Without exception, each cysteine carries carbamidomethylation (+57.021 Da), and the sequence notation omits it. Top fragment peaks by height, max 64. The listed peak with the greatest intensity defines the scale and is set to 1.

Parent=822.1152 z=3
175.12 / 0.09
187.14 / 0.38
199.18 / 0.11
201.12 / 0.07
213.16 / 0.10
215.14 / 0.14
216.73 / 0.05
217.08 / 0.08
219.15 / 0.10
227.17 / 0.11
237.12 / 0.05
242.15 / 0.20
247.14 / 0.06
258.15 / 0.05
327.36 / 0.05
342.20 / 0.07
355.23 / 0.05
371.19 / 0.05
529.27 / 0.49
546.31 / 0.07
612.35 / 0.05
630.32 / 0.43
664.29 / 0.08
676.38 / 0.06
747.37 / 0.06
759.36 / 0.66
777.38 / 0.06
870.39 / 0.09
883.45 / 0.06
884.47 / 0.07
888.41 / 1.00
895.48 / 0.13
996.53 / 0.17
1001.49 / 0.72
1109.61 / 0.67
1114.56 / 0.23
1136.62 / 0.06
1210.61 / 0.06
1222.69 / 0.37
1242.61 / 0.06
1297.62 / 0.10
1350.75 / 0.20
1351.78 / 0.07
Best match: TISTTLHELLLQLLEETPQER
Match confidence: confident, 99%
Modified residues: none; Formula: C108H182N28O37; Calculated mass: 2463.3221 Da; Explained intensity: 81%; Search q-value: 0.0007; Order not fixed by the main ion series: T1-I2, S3-E8, P18-E20
Interpreted peaks: 175.12 -> y1, 529.27 -> y4, 630.32 -> y5, 759.36 -> y6, 888.41 -> y7, 1001.49 -> y8, 1114.56 -> y9, 215.14 -> b2, 883.45 -> b8, 996.53 -> b9, 1109.61 -> b10, 1222.69 -> b11, 1350.75 -> b12, 870.39 -> y7-H2O, 546.31 -> b10-H2O++, 1136.62 -> b20-H2O++, 187.14 -> a2, 199.18 -> int LL-CO, 201.12 -> int IS, 227.17 -> int LL, 242.15 -> int LQ, 355.23 -> int LLQ

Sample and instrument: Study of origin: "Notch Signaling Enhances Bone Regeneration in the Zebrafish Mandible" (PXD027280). Sample: Danio rerio. Conditions of this sample: material: regenerating mandible tissue. Cleavage enzyme: trypsin. Spectrometer: Q Exactive HF. Charge deconvolution was applied to those fragments whose charge was readable.